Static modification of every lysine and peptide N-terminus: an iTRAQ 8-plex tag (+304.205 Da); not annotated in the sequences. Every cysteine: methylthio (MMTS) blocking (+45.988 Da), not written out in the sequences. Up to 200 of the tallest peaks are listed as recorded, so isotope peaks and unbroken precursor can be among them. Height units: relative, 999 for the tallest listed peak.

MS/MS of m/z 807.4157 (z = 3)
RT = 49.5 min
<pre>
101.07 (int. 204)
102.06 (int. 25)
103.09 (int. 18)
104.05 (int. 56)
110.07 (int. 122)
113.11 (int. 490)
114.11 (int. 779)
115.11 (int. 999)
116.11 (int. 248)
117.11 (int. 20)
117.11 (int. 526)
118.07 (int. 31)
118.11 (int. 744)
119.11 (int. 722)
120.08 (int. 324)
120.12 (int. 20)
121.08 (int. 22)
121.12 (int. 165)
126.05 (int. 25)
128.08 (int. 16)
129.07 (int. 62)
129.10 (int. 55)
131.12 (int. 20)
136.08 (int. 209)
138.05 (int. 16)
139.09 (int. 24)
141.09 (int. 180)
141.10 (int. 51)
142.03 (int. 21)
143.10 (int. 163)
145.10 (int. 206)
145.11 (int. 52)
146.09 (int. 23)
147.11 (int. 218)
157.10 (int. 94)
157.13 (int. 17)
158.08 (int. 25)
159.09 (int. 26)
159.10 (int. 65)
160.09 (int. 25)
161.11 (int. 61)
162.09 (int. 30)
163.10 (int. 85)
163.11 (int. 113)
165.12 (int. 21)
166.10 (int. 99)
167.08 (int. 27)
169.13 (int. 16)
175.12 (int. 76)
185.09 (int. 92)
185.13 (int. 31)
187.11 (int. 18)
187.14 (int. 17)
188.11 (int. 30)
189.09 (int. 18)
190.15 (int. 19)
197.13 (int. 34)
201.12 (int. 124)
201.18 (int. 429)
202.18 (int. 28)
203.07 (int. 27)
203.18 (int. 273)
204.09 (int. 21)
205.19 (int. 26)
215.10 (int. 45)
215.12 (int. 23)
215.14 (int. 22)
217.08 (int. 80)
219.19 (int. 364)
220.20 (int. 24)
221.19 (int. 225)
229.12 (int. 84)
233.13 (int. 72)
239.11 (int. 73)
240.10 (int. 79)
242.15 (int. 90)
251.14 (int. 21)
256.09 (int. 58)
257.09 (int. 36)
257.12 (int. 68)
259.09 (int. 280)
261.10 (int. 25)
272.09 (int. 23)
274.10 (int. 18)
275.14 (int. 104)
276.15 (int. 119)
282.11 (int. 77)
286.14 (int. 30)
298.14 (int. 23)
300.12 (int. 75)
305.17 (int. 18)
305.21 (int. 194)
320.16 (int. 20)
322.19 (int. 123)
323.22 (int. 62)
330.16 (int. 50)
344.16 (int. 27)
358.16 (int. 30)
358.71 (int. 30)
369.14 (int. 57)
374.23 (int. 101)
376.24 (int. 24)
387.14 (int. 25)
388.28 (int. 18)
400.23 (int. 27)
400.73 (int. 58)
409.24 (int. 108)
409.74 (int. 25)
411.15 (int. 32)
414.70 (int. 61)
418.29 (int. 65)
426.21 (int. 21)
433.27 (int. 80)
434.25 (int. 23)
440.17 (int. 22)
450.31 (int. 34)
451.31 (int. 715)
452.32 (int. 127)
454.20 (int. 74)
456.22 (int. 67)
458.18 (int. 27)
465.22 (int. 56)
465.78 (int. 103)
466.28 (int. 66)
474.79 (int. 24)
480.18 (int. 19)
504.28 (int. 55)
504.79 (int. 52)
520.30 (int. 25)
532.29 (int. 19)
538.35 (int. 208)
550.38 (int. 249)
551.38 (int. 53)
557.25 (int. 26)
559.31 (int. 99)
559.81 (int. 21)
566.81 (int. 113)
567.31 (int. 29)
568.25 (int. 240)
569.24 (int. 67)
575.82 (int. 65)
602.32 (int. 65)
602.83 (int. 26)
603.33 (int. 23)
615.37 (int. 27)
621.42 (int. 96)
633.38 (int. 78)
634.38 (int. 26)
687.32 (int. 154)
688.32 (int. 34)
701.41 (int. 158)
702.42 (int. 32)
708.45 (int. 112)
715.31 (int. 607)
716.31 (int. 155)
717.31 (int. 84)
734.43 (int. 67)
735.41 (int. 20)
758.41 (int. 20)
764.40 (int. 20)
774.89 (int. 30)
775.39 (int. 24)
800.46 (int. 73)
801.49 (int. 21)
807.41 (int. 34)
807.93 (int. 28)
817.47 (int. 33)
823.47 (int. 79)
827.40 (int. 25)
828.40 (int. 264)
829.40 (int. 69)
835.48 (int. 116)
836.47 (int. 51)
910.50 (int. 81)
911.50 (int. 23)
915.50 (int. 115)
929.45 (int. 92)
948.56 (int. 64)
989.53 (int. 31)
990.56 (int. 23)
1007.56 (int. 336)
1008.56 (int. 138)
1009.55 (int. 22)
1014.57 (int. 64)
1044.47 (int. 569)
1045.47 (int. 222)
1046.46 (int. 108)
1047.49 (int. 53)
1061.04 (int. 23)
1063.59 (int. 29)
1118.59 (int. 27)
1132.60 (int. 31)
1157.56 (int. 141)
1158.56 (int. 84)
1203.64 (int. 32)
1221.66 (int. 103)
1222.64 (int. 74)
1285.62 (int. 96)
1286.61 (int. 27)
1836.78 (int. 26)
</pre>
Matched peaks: 451.31 y1 | 550.38 y2 | 621.42 y3 | 708.45 y4 | 823.47 y5 | 910.50 y6 | 1007.56 y7 | 504.28 y7 2+ | 454.20 b1 | 568.25 b2 | 715.31 b3 | 828.40 b4 | 929.45 b5 | 1044.47 b6 | 1157.56 b7 | 1285.62 b8 | 989.53 y7-H2O | 1118.59 y8-NH3 | 559.31 y8-H2O 2+ | 426.21 a1 | 687.32 a3 | 807.41 precursor 3+ | 256.09 internal DSA-H2O | 274.10 internal DSA | 282.11 internal PSD-H2O | 300.12 internal PSD | 330.16 internal ITD | 458.18 internal PSDSA | 557.25 internal PSDSAV | 101.07 imm(Q) | 305.21 intact tag | 113.11 tag reporter | 114.11 tag reporter | 115.11 tag reporter | 116.11 tag reporter | 117.11 tag reporter | 117.11 tag reporter | 118.11 tag reporter | 119.11 tag reporter | 120.12 tag reporter | 121.12 tag reporter | 452.32 y1 isotope | 504.79 y7 2+ isotope | 551.38 y2 isotope | 559.81 y8-H2O 2+ isotope | 569.24 b2 isotope | 688.32 a3 isotope | 716.31 b3 isotope | 717.31 b3 2nd isotope | 829.40 b4 isotope | 911.50 y6 isotope | 1008.56 y7 isotope | 1045.47 b6 isotope | 1158.56 b7 isotope
Matches:
* CNFITDLQQPSDSAVK: almost certain
Mods: only the fixed ones | Backbone bonds with an ion: 15 of 15 | Measured neutral mass: 2419.225 Da | Order taken from the database: none

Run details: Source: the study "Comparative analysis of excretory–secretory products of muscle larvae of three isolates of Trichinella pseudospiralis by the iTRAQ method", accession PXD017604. Sample species: Trichinella pseudospiralis. ES proteins digested enzymatically, labelled with iTRAQ (113/117 USA, 114/118 AUS, 115/119 RUS), pooled and fractionated; LC-MS/MS on Q Exactive. Conditions of this sample: material: excretory-secretory products of muscle larvae; time: muscle larva stage; isolates mixed: USA, Australia, Russia (2 channels each). For digestion, trypsin was used. These spectra were measured on Q Exactive.